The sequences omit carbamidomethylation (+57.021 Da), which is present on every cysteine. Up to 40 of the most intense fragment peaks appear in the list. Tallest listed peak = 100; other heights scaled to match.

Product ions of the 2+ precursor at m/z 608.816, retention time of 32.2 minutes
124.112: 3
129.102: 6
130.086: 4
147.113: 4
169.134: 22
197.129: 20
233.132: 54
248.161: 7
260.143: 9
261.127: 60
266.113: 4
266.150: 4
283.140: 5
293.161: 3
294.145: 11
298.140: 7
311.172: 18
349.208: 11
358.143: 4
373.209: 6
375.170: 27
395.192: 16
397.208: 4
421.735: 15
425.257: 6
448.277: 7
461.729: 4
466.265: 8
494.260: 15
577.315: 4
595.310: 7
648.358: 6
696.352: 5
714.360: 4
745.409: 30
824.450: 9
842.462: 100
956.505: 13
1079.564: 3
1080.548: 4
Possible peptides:
#1 M[+15.9949]LNPPAEVTTK [very high, 99%]
Mods: oxidation on M1; Monoisotopic mass: 1215.6169 Da; Protein match: X-ray repair cross-complementing protein 5 (XRCC5, P13010); Location: 515-525
Peak assignments: 129.102 -> y1-H2O | 130.086 -> y1-NH3 | 147.113 -> y1 | 197.129 -> b2-CH4SO | 233.132 -> a2 | 248.161 -> y2 | 261.127 -> b2 | 266.150 -> PPA internal | 298.140 -> PAE internal | 311.172 -> b3-CH4SO | 349.208 -> y3 | 358.143 -> b3-NH3 | 373.209 -> y7++ | 375.170 -> b3 | 395.192 -> PPAE internal | 397.208 -> PAEV internal | 421.735 -> y8++ | 448.277 -> y4 | 494.260 -> PPAEV internal | 577.315 -> y5 | 595.310 -> PPAEVT internal | 648.358 -> y6 | 745.409 -> y7 | 824.450 -> y8-H2O | 842.462 -> y8 | 956.505 -> y9

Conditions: Sample species: Homo sapiens. Sample details: clinical group: histologically normal; time: adult; material: B cells; extract: basic reversed-phase peptide fractionation; method: basic reversed-phase fractionation, LTQ Orbitrap Elite; fraction: 06. Acquired with HCD fragmentation.